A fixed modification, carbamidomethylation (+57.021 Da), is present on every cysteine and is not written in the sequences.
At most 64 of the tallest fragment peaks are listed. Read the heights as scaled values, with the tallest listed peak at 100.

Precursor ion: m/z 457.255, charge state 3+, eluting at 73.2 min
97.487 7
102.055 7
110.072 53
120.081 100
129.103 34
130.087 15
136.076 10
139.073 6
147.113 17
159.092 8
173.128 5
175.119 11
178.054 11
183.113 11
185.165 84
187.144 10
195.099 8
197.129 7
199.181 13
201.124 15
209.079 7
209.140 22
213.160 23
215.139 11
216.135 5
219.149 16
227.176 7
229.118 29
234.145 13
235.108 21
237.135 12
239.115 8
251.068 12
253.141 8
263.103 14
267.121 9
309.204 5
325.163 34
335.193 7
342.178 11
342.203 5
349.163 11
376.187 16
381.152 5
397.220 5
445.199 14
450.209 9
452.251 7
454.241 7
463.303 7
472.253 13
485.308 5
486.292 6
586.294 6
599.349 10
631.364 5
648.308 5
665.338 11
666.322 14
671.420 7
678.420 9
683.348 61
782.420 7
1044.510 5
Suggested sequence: VILDFVPNHTSK
Estimated probability: 99%
Other possibilities: n/a
Elemental formula: C63H100N16O18; Calculated monoisotopic mass: 1368.7402 Da; Bonds covered: 9 of 11; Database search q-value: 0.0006; Order taken from the database: V1-I2, D4-F5
Explained peaks: 147.113 -> y1; 234.145 -> y2; 335.193 -> y3; 472.253 -> y4; 586.294 -> y5; 683.348 -> y6; 342.178 -> y6(2+); 782.420 -> y7; 1044.510 -> y9; 213.160 -> b2; 129.103 -> y1-18; 130.087 -> y1-17; 216.135 -> y2-18; 454.241 -> y4-18; 665.338 -> y6-18; 666.322 -> y6-17; 185.165 -> a2; 197.129 -> int VP; 199.181 -> int IL-28; 201.124 -> int LD-28; 227.176 -> int IL; 229.118 -> int LD; 235.108 -> int DF-28; 239.115 -> int HT; 263.103 -> int DF; 342.203 -> int ILD; 349.163 -> int PNH; 376.187 -> int LDF; 450.209 -> int PNHT; 110.072 -> imm(H); 120.081 -> imm(F)

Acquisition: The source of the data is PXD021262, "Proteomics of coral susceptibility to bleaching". Experimental condition: organism: Montipora capitata; material: coral tissue and skeletal matrix. Enzymatic digestion was performed using trypsin. Acquisition: HCD on Q Exactive.